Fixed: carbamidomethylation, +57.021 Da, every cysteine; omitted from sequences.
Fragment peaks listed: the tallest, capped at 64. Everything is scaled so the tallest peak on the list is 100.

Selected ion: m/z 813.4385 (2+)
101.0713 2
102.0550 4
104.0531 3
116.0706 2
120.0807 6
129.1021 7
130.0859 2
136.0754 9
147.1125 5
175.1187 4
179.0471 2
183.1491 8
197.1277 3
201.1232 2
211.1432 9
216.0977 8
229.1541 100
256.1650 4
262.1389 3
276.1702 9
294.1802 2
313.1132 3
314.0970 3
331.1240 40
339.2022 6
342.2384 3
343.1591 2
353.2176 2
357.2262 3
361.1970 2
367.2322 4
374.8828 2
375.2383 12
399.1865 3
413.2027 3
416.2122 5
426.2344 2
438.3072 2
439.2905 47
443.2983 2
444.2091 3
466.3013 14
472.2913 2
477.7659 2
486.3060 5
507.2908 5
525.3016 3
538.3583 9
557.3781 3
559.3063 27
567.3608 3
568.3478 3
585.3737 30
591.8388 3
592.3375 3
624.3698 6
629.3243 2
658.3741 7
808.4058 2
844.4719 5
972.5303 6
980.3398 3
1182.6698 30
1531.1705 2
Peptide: TNDLPIQSVVPSLDK
ID confidence: near certain
PTMs: none | Formula: C71H120N18O25 | Backbone bonds with an ion: 9 of 14 | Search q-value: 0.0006 | Residues the ladder does not order: T1-N2, P5-I6, S8-V9, P11-L13
What each peak is:
101.0713 2 imm. Q
102.0550 4 ?
104.0531 3 ?
116.0706 2 ?
120.0807 6 ?
129.1021 7 y(1)-H2O
130.0859 2 y(1)-NH3
136.0754 9 ?
147.1125 5 y(1)
175.1187 4 ?
179.0471 2 ?
183.1491 8 ?
197.1277 3 ?
201.1232 2 ?
211.1432 9 ?
216.0977 8 b(2)
229.1541 100 ?
256.1650 4 ?
262.1389 3 y(2)
276.1702 9 ?
294.1802 2 ?
313.1132 3 b(3)-H2O
314.0970 3 b(3)-NH3
331.1240 40 b(3)
339.2022 6 int(PIQ)
342.2384 3 ?
343.1591 2 int(NDL)
353.2176 2 ?
357.2262 3 ?
361.1970 2 ?
367.2322 4 ?
374.8828 2 ?
375.2383 12 ?
399.1865 3 ?
413.2027 3 int(PSLD)
416.2122 5 a(4)
426.2344 2 int(PIQS)
438.3072 2 ?
439.2905 47 ?
443.2983 2 ?
444.2091 3 b(4)
466.3013 14 ?
472.2913 2 ?
477.7659 2 y(9)-H2O++
486.3060 5 ?
507.2908 5 ?
525.3016 3 int(PIQSV)
538.3583 9 ?
557.3781 3 ?
559.3063 27 y(5)
567.3608 3 ?
568.3478 3 ?
585.3737 30 ?
591.8388 3 y(11)++
592.3375 3 y(11)++ isotope
624.3698 6 int(PIQSVV)
629.3243 2 ?
658.3741 7 y(6)
808.4058 2 ?
844.4719 5 y(8)
972.5303 6 y(9)
980.3398 3 ?
1182.6698 30 y(11)
1531.1705 2 ?

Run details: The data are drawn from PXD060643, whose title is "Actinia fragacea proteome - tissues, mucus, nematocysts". The sample was taken from Actinia fragacea. Sample details: extract: SDT buffer protein extract, trypsin digest. The digestion used trypsin. Acquisition instrument: Q Exactive HF.